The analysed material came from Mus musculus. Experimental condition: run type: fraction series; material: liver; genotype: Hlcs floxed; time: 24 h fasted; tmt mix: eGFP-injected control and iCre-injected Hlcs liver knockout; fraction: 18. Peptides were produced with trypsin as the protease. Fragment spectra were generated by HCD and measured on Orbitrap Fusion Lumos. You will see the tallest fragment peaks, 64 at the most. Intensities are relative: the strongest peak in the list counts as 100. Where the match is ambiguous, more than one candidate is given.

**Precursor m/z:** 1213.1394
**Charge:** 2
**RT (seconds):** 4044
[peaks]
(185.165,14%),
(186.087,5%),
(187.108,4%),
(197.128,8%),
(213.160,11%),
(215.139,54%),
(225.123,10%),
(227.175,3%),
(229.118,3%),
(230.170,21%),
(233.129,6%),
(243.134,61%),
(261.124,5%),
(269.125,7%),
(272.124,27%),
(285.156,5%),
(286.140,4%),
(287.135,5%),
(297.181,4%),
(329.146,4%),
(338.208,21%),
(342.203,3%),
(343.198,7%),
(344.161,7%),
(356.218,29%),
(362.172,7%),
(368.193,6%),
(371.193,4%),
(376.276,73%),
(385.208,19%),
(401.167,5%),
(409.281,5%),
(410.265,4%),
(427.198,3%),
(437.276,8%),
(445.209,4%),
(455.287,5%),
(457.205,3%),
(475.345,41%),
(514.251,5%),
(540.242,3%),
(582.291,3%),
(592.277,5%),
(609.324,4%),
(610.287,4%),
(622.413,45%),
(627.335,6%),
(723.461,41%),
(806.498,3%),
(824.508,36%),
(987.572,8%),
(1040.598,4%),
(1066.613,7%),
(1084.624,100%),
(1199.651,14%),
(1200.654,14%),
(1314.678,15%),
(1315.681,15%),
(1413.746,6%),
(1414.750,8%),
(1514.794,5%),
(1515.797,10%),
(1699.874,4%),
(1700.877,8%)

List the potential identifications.
EILVGDVGQTVDDPYTTFVK[TMT6plex] (firm)

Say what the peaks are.
185.165 = int(LV-CO); 186.087 = int(GQ); 213.160 = int(LV); 215.139 = a2; 225.123 = b2-H2O; 227.175 = int(IL); 230.170 = tag ion; 233.129 = int(PY-CO); 243.134 = b2; 261.124 = int(PY); 269.125 = int(GQT-H2O); 272.124 = int(VGD); 285.156 = int(VGQ); 287.135 = int(GQT); 329.146 = int(GDVG); 338.208 = b3-H2O; 344.161 = int(PYT-H2O); 356.218 = b3; 362.172 = int(PYT); 371.193 = int(VGDV); 376.276 = y1; 385.208 = int(LVGD); 437.276 = b4-H2O; 455.287 = b4; 475.345 = y2; 609.324 = b6-H2O; 610.287 = int(PYTTF); 622.413 = y3; 627.335 = b6; 723.461 = y4; 806.498 = y5-H2O; 824.508 = y5; 987.572 = y6; 1066.613 = y7-H2O; 1084.624 = y7; 1199.651 = y8; 1200.654 = y8 isotope; 1314.678 = y9; 1315.681 = y9 isotope; 1413.746 = y10; 1414.750 = y10 isotope; 1514.794 = y11; 1515.797 = y11 isotope; 1699.874 = y13

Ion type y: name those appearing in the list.
y1, y2, y3, y4, y5, y6, y7, y8, y9, y10, y11 and y13.

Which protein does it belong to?
Cofilin-1 (Cfl1, P18760), residues 54 to 73.

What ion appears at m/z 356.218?
Identity of m/z 356.218: b3 - the first 3 residues (EIL), charge 1+.

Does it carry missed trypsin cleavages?
Missed cleavages: none.